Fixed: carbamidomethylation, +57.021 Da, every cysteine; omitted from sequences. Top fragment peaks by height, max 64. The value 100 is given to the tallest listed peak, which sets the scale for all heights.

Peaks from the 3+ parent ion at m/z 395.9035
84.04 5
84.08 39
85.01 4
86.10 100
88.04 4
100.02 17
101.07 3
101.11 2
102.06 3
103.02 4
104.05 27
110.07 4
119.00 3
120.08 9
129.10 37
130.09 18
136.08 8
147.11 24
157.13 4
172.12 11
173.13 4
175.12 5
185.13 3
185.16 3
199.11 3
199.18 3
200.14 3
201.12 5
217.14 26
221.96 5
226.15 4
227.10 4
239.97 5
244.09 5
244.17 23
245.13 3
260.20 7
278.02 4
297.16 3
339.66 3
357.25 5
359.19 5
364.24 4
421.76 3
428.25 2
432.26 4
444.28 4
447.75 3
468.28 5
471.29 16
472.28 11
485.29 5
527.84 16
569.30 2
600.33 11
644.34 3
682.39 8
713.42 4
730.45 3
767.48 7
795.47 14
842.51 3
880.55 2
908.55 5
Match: MLVDRPTLLK, probability 0.85; alternatively other, probability 0.15
PTMs: none | Chemical formula: C53H96N14O14S | Calculated monoisotopic mass: 1184.6951 Da | Cleavages seen: 6 of 9
Peak identities: 147.11 = y1, 260.20 = y2, 364.24 = y6++, 842.51 = y7, 421.76 = y7++, 471.29 = y8++, 527.84 = y9++, 245.13 = b2, 129.10 = y1-H2O, 130.09 = y1-NH3, 217.14 = a2, 199.11 = int(PT), 84.08 = K-NH3 immonium, 86.10 = L/I immonium, 88.04 = D immonium, 101.11 = K immonium, 104.05 = M immonium
Likely interfering peptide: KTEILDQLPK (3+, m/z 395.57): 244.17 = y2, 357.25 = y3, 359.19 = b3, 472.28 = b4, 600.33 = y5, 713.42 = y6

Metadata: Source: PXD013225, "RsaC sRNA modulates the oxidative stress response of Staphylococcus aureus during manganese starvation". Sample organism: Staphylococcus aureus. Recorded for this sample: material: cytoplasmic proteins; method: label-free nanoLC-MS/MS. The protein sample was treated with trypsin for digestion.